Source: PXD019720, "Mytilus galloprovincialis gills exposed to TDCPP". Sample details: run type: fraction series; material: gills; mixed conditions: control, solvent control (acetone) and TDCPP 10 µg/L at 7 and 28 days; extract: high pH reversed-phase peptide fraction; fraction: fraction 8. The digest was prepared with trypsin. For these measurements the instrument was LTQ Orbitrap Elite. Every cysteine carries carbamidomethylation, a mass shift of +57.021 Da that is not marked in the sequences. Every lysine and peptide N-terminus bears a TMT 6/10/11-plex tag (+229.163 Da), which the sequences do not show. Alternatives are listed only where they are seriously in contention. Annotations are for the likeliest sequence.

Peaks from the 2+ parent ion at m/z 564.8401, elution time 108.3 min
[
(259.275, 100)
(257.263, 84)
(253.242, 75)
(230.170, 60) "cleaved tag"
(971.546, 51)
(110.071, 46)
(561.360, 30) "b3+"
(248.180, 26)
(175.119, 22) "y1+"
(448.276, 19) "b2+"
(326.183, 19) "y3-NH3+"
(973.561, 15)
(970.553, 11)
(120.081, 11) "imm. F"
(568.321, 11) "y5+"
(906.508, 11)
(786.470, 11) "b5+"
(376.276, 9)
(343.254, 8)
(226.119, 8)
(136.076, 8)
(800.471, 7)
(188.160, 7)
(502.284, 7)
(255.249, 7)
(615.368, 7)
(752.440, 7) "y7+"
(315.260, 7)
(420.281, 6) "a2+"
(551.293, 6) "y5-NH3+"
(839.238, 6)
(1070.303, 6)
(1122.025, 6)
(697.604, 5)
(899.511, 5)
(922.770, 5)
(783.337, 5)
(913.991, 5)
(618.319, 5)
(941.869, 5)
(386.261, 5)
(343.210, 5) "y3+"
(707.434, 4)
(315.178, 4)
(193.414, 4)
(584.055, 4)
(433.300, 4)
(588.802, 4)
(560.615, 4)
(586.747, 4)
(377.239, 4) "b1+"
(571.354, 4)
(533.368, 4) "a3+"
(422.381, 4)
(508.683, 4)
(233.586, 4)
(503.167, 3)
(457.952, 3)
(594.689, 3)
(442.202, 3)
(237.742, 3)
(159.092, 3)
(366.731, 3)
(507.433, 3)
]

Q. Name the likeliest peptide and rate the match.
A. FAIPQPAR
Assignment confidence: fairly high

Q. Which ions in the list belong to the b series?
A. b1, b2, b3 and b5.

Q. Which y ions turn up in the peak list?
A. y1, y3, y5 and y7.

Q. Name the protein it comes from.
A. Microsomal glutathione S-transferase 1 (MGAL_10B030727, A0A8B6GIY6), residues 123 to 130.

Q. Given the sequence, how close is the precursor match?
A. The m/z should be 564.8400 in theory, so the error is +0.2 ppm.